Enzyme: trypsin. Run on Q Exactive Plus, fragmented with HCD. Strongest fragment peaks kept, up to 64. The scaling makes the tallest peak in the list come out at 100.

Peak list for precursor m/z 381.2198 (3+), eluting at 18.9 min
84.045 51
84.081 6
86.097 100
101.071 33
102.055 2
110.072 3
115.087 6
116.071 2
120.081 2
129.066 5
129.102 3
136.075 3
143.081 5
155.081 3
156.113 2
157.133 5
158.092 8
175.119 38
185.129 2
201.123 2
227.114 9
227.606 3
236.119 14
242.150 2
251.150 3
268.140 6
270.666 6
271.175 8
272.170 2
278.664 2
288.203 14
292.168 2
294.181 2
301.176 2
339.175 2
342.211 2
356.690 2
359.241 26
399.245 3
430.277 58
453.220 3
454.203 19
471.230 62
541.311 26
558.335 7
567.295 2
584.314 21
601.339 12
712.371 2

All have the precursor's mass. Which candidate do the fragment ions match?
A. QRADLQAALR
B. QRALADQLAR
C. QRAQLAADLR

A = QRADLQAALR.

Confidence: almost certain
Interpreted peaks:
mz,ion
84.045,Q-NH3 immonium
86.097,L/I immonium
101.071,a1
115.087,int. AA-CO
143.081,int. AA
157.133,int. AL-CO
158.092,y1-NH3
175.119,y1
185.129,int. AL
227.114,b4-H2O++
227.606,b4-NH3++
236.119,b4++
242.150,int. LQ
268.140,b2-NH3
271.175,y2-NH3
288.203,y2
339.175,b3-NH3
342.211,y3-NH3
356.690,b6++
359.241,y3
430.277,y4
453.220,b4-H2O
454.203,b4-NH3
471.230,b4
541.311,y5-NH3
558.335,y5
584.314,b5
712.371,b6